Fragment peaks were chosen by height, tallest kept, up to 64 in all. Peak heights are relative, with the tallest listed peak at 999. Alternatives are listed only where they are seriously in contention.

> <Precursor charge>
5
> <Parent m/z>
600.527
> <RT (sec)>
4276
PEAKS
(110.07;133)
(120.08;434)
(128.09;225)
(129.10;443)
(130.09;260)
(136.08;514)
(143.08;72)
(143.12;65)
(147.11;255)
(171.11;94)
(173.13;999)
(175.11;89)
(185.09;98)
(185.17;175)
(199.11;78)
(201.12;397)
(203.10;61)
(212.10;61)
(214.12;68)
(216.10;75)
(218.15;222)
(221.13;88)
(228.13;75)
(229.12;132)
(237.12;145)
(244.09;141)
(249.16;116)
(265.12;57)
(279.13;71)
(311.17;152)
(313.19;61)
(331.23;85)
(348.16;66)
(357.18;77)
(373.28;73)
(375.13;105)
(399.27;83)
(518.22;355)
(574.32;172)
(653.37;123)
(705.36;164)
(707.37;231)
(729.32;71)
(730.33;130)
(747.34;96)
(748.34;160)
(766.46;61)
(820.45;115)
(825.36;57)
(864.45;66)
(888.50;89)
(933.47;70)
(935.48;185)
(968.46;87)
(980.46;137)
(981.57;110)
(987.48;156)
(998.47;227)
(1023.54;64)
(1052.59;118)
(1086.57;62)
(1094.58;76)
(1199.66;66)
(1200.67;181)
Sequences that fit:
- SLTTYLNTASKNLYKTFASQLHQAVAK	0.90
Chemical formula: C135H216N36O41
Theoretical neutral mass: 2997.5924 Da
Matched intensity: 41%
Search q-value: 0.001
Neutral mass: 2997.599 Da
What each peak is: y1+ 147.11, y2+ 218.15, y6+ 653.37, y7+ 766.46, y10+ 1052.59, y11+ 1199.66, b2+ 201.12, y1-H2O+ 129.10, y1-NH3+ 130.09, a2+ 173.13, immonium H 110.07, immonium F 120.08, immonium Y 136.08

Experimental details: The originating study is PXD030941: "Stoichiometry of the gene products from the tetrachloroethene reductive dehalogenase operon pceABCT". Digestion: trypsin. Spectra from Orbitrap Exploris 480.